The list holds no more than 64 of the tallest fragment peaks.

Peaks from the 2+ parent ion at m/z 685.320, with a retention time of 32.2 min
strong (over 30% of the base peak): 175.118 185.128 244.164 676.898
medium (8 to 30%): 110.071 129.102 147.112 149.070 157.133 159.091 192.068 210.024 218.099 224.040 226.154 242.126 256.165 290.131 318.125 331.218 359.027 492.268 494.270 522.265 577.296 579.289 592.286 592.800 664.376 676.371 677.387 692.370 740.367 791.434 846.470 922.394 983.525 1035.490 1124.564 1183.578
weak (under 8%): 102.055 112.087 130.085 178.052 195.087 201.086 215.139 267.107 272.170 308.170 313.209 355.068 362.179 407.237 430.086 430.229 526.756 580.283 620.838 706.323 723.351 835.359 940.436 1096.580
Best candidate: WMISEGYGDRR (99%)
Modified residues: none | Share of listed intensity explained: 23% | Backbone bonds with an ion: 4 of 10 | Neutral mass: 1368.625 Da | Order taken from the database: W1-M2, I3-E5, G6-D9
Annotation: 102.055 imm E, 112.087 imm R-NH3, 159.091 imm W, 175.118 y1, 290.131 a2, 313.209 y2-H2O, 318.125 b2, 331.218 y2, 362.179 y6++, 526.756 y9++, 706.323 y6-NH3, 723.351 y6, 835.359 y7-NH3, 922.394 y8-NH3, 1035.490 y9-NH3
Further peaks fit a co-eluting peptide: ALAEHGIVFGEPK/2 at m/z 684.37, with 147.112 y1, 185.128 b2, 244.164 y2, 256.165 b3, 430.229 y4, 522.265 b5, 577.296 y5, 579.289 b6, 692.370 b7, 791.434 b8, 846.470 y8, 983.525 y9, 1124.564 b11

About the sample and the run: Digestion was done with trypsin. Spectra from Q Exactive HF.